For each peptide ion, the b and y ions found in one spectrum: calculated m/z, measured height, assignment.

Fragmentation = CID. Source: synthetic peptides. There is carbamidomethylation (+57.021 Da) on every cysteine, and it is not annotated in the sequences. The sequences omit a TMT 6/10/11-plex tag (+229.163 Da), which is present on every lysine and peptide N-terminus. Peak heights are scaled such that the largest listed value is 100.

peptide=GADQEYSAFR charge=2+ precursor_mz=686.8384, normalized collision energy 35
[287.192,5] = b1
[322.187,2] = y2
[358.229,7] = b2
[473.256,100] = b3
[480.257,4] = y4
[601.314,7] = b4
[643.320,27] = y5
[730.357,28] = b5
[772.362,3] = y6
[893.420,10] = b6
[900.421,89] = y7
[980.452,10] = b7
[1015.448,6] = y8
[1051.489,14] = b8
[1086.485,2] = y9
[1198.558,11] = b9

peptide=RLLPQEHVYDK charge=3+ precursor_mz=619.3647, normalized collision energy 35
[306.723,1] = b3²⁺
[355.250,2] = b4²⁺
[376.276,45] = y1
[377.221,7] = y4²⁺
[386.271,3] = b1
[419.279,8] = b5²⁺
[445.750,7] = y5²⁺
[483.800,53] = b6²⁺
[491.303,17] = y2
[499.355,3] = b2
[510.272,3] = y6²⁺
[552.330,94] = b7²⁺
[574.301,9] = y7²⁺
[601.864,46] = b8²⁺
[612.439,7] = b3
[622.827,4] = y8²⁺
[654.366,100] = y3
[679.369,2] = y9²⁺
[683.396,18] = b9²⁺
[709.492,2] = b4
[735.911,2] = y10²⁺
[740.909,45] = b10²⁺
[753.434,38] = y4
[837.551,6] = b5
[890.493,10] = y5
[966.593,19] = b6
[1019.536,1] = y6
[1103.652,2] = b7

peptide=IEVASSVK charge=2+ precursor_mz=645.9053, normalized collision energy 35
[343.254,35] = b1
[360.726,1] = y5²⁺
[376.276,75] = y1
[472.297,100] = b2
[474.782,4] = y7²⁺
[475.344,24] = y2
[562.376,42] = y3
[571.365,89] = b3
[649.408,5] = y4
[720.445,90] = y5
[729.434,36] = b5
[816.466,22] = b6
[819.514,68] = y6
[915.535,23] = b7
[948.556,94] = y7

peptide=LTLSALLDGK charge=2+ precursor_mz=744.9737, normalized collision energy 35
[343.254,14] = b1
[376.276,3] = y1
[433.297,100] = y2
[444.302,13] = b2
[548.324,19] = y3
[557.386,13] = b3
[644.418,16] = b4
[661.408,20] = y4
[715.455,19] = b5
[774.492,16] = y5
[828.539,29] = b6
[845.529,13] = y6
[932.561,26] = y7
[941.623,18] = b7
[1045.646,13] = y8
[1056.650,94] = b8
[1113.672,3] = b9
[1146.693,26] = y9

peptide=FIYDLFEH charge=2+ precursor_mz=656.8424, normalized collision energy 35
[285.119,5] = y2
[377.239,4] = b1
[432.188,6] = y3
[490.323,7] = b2
[545.272,28] = y4
[768.413,59] = b4
[823.362,3] = y6
[881.497,38] = b5
[936.446,3] = y7
[1028.565,40] = b6
[1157.608,100] = b7

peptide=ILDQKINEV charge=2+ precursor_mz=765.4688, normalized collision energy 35
[343.254,19] = b1
[456.338,12] = b2
[474.256,2] = y4
[528.845,30] = b5²⁺
[571.365,100] = b3
[585.387,39] = b6²⁺
[594.345,4] = y8²⁺
[642.408,42] = b7²⁺
[699.424,6] = b4
[831.514,4] = y5
[959.572,41] = y6
[1056.682,2] = b5
[1074.599,8] = y7
[1169.766,1] = b6
[1187.683,9] = y8